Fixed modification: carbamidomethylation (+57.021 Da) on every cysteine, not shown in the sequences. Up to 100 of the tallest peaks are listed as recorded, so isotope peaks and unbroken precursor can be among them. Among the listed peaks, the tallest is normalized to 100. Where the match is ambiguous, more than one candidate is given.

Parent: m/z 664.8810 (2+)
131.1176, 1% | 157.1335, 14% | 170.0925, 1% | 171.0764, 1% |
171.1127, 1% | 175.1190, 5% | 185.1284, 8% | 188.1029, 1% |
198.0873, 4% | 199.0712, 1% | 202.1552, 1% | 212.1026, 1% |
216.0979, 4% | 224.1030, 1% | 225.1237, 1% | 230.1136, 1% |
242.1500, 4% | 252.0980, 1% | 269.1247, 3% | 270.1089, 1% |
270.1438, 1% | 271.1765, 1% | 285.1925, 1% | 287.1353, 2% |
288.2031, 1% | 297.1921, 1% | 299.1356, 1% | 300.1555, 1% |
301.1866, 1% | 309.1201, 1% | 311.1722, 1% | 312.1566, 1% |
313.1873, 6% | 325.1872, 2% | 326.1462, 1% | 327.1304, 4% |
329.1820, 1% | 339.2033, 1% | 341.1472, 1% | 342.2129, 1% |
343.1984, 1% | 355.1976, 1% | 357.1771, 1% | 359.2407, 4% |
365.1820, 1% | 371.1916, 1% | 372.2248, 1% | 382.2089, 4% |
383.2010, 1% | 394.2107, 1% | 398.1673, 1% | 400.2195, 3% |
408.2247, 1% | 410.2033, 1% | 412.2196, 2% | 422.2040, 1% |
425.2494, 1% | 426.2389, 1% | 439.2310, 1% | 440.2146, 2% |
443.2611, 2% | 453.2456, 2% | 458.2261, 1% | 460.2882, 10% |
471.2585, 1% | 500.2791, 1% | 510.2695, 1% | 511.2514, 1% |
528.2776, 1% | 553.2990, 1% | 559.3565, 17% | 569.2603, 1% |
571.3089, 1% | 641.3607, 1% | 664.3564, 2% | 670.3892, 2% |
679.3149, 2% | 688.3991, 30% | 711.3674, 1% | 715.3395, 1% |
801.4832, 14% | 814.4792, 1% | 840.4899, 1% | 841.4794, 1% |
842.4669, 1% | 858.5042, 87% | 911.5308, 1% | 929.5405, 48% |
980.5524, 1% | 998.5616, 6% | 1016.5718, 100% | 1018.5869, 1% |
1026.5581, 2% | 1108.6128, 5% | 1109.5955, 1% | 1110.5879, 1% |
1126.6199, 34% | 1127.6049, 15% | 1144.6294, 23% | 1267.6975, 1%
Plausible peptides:
#1 ALQSAGLEVTAIR, probability 0.99
Mods: none; Precursor error: +1.1 ppm; Intensity explained: 90%; Cleavages seen: 11 of 12; Protein: Small ribosomal subunit protein uS11 (rpsK, P66356); Species: Staphylococcus aureus
Identified fragments: {"157.13": "a2", "171.11": "int(GL)", "175.12": "y1", "185.13": "b2", "188.10": "int(QS-CO)", "198.09": "int(QS-H2O)", "216.10": "int(QS)", "242.15": "int(LQ)", "269.12": "int(QSA-H2O)", "271.18": "y2-NH3", "285.19": "a3", "287.14": "int(QSA)", "288.20": "y2", "300.16": "int(GLE)", "311.17": "int(LQS-H2O)", "313.19": "b3", "329.18": "int(LQS)", "342.21": "y3-NH3", "359.24": "y3", "371.19": "int(AGLE)", "372.22": "a4", "382.21": "b4-H2O", "400.22": "b4", "443.26": "y4-NH3", "453.25": "b5-H2O", "460.29": "y4", "471.26": "b5", "500.28": "y10-NH3^2+", "510.27": "b6-H2O", "511.25": "b6-NH3", "528.28": "b6", "559.36": "y5", "641.36": "b7", "670.39": "y6-H2O", "688.40": "y6", "801.48": "y7", "840.49": "y8-H2O", "841.48": "y8-NH3", "858.50": "y8", "911.53": "y9-H2O", "929.54": "y9", "998.56": "y10-H2O", "1016.57": "y10", "1126.62": "y11-H2O", "1127.60": "y11-NH3", "1144.63": "y11"}

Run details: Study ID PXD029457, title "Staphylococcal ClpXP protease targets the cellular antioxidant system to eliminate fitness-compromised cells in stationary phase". The sample under study is from Staphylococcus aureus. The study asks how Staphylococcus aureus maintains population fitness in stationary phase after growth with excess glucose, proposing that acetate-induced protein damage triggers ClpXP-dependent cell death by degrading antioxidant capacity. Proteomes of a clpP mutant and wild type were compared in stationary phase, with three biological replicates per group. Cleaved with trypsin. Spectrometer: Orbitrap Fusion Lumos.